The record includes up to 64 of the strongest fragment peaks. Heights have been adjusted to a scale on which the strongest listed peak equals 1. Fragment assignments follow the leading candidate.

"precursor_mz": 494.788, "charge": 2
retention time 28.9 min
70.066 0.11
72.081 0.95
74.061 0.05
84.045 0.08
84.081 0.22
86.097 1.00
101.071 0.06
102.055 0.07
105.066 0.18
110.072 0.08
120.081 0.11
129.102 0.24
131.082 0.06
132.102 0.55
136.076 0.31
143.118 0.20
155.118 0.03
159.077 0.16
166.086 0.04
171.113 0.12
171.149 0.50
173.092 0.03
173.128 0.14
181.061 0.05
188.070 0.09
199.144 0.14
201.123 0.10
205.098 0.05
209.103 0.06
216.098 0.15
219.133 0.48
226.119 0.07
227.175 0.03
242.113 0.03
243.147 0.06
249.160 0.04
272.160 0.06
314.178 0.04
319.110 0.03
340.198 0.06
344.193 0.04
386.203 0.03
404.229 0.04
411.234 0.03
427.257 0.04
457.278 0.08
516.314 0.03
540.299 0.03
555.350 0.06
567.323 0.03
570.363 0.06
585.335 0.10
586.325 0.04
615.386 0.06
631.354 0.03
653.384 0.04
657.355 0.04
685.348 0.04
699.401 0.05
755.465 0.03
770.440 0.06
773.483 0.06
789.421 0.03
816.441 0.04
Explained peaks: 132.102: y1 +L, 219.133: y2 +S, 773.483: y7, 216.098: b2 +SQ, 344.193: b3 +K, 457.278: b4 +L, 570.363: b5 +L, 699.401: b6 +E, 770.440: b7 +A, 201.123: y2-H2O, 272.160: y3-H2O, 755.465: y7-H2O, 427.257: int LLEA, 84.045: E-H2O immonium, 84.081: K-NH3 immonium, 86.097: L/I immonium, 101.071: Q immonium, 102.055: E immonium
Peptide call: SQKLLEASL (very high)
Modifications: none
Elemental formula: C43H77N11O15
Share of listed intensity explained: 40%
Bond coverage: 7 of 8
Protein: BSD domain-containing protein 1 (BSDC1, Q9NW68)
Residues: 306-314
Organism: Homo sapiens
Order not shown by the fragments: S1-Q2

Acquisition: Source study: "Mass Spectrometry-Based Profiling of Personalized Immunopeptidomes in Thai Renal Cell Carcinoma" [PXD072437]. Biological source: Homo sapiens. Immunopeptidomes of renal cell carcinoma tumours from 13 patients were profiled to find tumour-specific HLA class I ligands and neoantigens. Patient exome sequencing gave personalised protein databases. Peptides were identified by database search and de novo sequencing, and each tumour's peptides were fractionated and run as a fraction series. The sample: material: kidney tumour tissue; clinical group: renal cell carcinoma; extract: HLA class I immunopeptides (W6/32 immunoprecipitation); fraction: 3. The experiment did not involve protease digestion of the sample. Data acquired on Q Exactive HF.